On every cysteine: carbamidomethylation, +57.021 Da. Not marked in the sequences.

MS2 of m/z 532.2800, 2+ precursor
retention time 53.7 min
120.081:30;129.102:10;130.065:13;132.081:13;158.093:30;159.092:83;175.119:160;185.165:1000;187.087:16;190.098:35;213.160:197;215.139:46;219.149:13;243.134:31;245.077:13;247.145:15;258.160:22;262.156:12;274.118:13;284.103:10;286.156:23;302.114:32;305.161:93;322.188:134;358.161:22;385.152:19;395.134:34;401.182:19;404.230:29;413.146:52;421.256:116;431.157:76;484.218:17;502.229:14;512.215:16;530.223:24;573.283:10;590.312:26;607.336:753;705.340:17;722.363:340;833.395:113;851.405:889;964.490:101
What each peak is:
m/z 175.12: y1
m/z 322.19: y2
m/z 421.26: y3
m/z 607.34: y4
m/z 722.36: y5
m/z 851.41: y6
m/z 964.49: y7
m/z 213.16: b2
m/z 158.09: y1-NH3
m/z 305.16: y2-NH3
m/z 404.23: y3-NH3
m/z 590.31: y4-NH3
m/z 705.34: y5-NH3
m/z 833.40: y6-H2O
m/z 185.17: a2
m/z 215.14: int IE-CO
m/z 219.15: int VF-CO
m/z 243.13: int IE
m/z 245.08: int ED
m/z 247.15: int VF
m/z 258.16: int WV-CO
m/z 274.12: int DW-CO
m/z 286.16: int WV
m/z 302.11: int DW
m/z 358.16: int IED
m/z 401.18: int DWV
m/z 413.15: int EDW-H2O
m/z 431.16: int EDW
m/z 530.22: int EDWV
m/z 120.08: F immonium
m/z 159.09: W immonium
Putative peptide: VIEDWVFR [0.99]
Mods: none | Elemental formula: C51H74N12O13 | Theoretical neutral mass: 1062.5498 Da | Intensity explained: 95% | Bond coverage: 7 of 7 | From protein: MTOR-associated protein MEAK7 (MEAK7, Q6P9B6) | Protein's organism: Homo sapiens | Order not fixed by the main ion series: none

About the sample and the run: Species of origin: Homo sapiens. Acquired with HCD fragmentation.